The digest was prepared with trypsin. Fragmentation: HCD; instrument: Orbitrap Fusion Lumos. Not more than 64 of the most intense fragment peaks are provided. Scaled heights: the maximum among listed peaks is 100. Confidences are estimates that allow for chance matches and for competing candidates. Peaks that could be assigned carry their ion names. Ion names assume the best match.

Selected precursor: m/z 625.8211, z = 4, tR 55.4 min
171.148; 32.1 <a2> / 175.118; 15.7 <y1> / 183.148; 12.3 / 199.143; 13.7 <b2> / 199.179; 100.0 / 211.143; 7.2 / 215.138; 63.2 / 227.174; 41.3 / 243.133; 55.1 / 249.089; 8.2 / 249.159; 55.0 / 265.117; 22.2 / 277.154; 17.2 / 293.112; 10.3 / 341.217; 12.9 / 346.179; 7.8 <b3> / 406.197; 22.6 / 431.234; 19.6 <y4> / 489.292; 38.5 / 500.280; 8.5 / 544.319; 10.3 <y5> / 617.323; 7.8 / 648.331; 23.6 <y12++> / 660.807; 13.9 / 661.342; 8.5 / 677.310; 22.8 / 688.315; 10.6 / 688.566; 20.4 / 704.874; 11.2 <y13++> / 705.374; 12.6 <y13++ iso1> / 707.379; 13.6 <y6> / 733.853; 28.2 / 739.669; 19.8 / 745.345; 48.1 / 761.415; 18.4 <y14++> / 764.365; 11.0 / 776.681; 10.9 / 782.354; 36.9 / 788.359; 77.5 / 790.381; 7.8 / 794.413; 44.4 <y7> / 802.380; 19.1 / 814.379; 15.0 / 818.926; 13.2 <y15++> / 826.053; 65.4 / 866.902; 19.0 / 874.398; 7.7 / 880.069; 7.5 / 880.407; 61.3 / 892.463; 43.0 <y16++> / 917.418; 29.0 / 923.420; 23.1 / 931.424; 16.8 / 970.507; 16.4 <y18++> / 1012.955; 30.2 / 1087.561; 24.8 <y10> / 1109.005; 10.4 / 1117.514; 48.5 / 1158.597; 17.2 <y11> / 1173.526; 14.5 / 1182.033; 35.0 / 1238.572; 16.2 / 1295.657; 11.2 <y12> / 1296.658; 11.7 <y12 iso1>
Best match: VVM(+15.99)TNGVFDILHAGHVSYLANAR - 99%
Chemical formula: C111H174N32O32S; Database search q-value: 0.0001